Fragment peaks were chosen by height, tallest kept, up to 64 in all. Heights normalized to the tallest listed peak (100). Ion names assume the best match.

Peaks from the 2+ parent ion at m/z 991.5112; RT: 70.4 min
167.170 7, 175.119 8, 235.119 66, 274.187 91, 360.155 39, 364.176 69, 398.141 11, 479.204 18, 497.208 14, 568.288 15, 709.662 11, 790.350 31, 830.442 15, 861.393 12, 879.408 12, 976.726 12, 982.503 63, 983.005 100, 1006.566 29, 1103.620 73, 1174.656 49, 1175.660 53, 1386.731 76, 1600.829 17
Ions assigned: y(1) +R at 175.119, y(2) +V at 274.187, y(9) at 1006.566, y(10) +P at 1103.620, y(11) +A at 1174.656, y(13) +PD at 1386.731, y(15) +DV at 1600.829, b(2) +HP at 235.119, b(3)-H2O at 364.176, b(4)-H2O at 479.204, b(7)-H2O at 790.350, b(8)-H2O at 861.393, prec-H2O 2+ at 982.503, PFD internal at 360.155, prec-H2O 2+ 13C at 983.005, y(11) 13C at 1175.660
Match: HPFDVPDAPPPPNIVDVR
Conf.: 99%
Modified residues: none
Calculated mass: 1981.0058 Da
Precursor error: +1.1 ppm
Backbone bonds with an ion: 8 of 17
Neutral mass: 1981.008 Da
Order taken from the database: H1-P2, D4-V5, P6-D7, P10-D16

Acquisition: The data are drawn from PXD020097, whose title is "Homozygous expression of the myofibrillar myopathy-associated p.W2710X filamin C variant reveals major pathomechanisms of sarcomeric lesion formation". Species of origin: Mus musculus. Conditions of this sample: material: soleus muscle fiber sarcoplasm, laser-microdissected; extract: tryptic digest. Digestion protease: trypsin. Note that the instrument was Q Exactive.